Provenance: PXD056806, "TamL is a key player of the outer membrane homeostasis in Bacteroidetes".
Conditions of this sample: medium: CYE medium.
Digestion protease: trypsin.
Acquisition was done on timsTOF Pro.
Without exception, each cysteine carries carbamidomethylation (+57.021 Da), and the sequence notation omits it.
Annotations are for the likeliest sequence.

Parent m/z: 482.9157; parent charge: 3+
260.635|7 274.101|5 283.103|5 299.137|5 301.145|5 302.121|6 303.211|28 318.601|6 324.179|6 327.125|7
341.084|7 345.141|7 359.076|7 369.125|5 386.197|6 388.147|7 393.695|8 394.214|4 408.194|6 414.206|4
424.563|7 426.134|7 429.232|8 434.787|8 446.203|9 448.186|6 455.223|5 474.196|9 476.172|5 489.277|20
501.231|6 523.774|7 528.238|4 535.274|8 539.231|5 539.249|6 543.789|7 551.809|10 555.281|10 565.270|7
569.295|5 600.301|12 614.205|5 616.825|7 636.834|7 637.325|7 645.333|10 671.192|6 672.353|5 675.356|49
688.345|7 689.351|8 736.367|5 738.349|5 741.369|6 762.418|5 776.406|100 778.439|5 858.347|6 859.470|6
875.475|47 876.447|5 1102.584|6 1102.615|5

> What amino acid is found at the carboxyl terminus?
Arginine, written R.

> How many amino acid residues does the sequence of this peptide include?
13 amino acid residues.

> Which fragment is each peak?
303.21 (y2 +KR) | 489.28 (y4 +AD) | 675.36 (y5 +W) | 776.41 (y6 +T) | 875.48 (y7 +V) | 1102.62 (y9 +NL) | 551.81 (y9 2+) | 688.35 (y12 2+ +SGE) | 345.14 (b4) | 429.23 (y7-H2O 2+) | 327.13 (b4-H2O) | 388.15 (internal-SGEN) | 474.20 (internal-TWAD)

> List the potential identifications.
1. ASGENLVTWADKR, probability 99%

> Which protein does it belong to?
TonB-linked outer membrane protein, SusC/RagA family (SAMN05444388_102376, A0A1M5J463), residues 1051 to 1063 (other genes whose proteins hold it: 1).

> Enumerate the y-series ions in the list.
y2, y4, y5, y6, y7, y9 and y12.

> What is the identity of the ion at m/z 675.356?
Assignment for m/z 675.356: y5, i.e. the last 5 residues (WADKR), charge 1+.

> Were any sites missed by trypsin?
Missed sites: 1, after K12.